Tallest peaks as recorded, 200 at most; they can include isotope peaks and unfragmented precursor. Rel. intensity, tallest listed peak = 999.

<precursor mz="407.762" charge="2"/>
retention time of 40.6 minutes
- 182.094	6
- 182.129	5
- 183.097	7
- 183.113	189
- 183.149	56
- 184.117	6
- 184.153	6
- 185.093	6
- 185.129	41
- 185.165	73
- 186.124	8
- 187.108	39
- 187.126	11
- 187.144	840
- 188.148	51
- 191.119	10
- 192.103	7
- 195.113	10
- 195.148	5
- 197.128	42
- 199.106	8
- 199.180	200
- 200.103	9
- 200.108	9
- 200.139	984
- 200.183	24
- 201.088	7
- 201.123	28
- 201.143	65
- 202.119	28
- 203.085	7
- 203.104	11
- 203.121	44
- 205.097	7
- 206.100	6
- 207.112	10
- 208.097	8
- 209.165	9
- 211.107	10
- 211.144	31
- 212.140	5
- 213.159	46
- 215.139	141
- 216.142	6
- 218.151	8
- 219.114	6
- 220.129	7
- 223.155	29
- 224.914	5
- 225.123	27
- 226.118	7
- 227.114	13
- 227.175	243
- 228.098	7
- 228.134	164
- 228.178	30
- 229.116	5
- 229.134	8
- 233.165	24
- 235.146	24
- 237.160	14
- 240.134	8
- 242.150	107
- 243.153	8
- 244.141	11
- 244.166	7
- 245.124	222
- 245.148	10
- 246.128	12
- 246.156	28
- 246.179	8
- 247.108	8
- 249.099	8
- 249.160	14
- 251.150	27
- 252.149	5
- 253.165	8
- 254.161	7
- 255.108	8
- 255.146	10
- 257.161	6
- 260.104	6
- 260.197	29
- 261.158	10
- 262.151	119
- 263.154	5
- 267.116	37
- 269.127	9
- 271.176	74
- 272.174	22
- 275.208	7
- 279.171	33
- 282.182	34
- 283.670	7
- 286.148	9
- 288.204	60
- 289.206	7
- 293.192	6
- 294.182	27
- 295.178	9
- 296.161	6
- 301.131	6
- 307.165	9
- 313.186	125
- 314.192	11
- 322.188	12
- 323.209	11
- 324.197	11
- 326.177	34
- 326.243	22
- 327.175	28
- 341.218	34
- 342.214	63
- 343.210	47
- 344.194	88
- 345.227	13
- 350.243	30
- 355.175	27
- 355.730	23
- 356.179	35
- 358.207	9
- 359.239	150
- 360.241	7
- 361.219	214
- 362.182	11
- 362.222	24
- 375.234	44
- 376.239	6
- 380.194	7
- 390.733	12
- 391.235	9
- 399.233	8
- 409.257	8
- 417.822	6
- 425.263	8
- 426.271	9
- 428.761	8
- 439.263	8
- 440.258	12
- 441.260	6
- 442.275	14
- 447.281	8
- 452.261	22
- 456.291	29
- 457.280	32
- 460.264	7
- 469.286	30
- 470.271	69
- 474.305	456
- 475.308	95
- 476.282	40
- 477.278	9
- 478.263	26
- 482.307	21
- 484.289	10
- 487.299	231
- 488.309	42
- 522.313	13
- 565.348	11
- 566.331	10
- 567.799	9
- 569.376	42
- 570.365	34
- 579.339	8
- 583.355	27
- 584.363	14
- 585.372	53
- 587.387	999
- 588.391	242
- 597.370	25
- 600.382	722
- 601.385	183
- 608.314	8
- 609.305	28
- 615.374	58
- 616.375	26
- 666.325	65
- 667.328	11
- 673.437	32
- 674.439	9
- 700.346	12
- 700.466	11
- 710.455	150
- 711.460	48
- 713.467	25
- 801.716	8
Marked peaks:
262.15 → y2+ +SR
361.22 → y3+ +V
474.31 → y4+ +L
587.39 → y5+ +L
700.47 → y6+ +I
228.13 → b2+ +NI
341.22 → b3+ +L
244.14 → y2-H2O+
245.12 → y2-NH3+
343.21 → y3-H2O+
344.19 → y3-NH3+
456.29 → y4-H2O+
457.28 → y4-NH3+
569.38 → y5-H2O+
570.37 → y5-NH3+
211.11 → b2-NH3+
323.21 → b3-H2O+
200.14 → a2+
185.17 → int LV-CO
187.11 → int VS
199.18 → int IL-CO
213.16 → int LV
227.18 → int IL
326.24 → int LLV
228.18 → int IL isotope
246.13 → y2-NH3+ isotope
263.15 → y2+ isotope
362.22 → y3+ isotope
475.31 → y4+ isotope
588.39 → y5+ isotope
Suggested sequence: NILLVSR
Est. probability: 85%
Not ruled out: NILSVLR, 10%
More than one peptide fits the precursor and some of the fragments.
Monoisotopic mass: 813.5072 Da; Bond coverage: 5 of 6; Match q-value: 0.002; Protein match: ER membrane protein complex subunit 1 (LMXM_33_4130, E9B5K8); Species: Leishmania mexicana; Observed mass: 813.509 Da; Order not shown by the fragments: S6-R7

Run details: Source organism: Leishmania mexicana MHOM/GT/2001/U1103. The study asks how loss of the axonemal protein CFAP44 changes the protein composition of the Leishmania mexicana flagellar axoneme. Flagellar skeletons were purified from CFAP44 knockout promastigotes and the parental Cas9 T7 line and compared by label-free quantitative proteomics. The sample: strain: MHOM/GT/2001/U1103 Cas9 T7; material: flagellar skeletons (axonemes) of promastigotes; genotype: parental (Cas9 T7); extract: detergent- and salt-insoluble flagellar skeleton fraction. Protease for the digest: trypsin. Acquired on Q Exactive with HCD.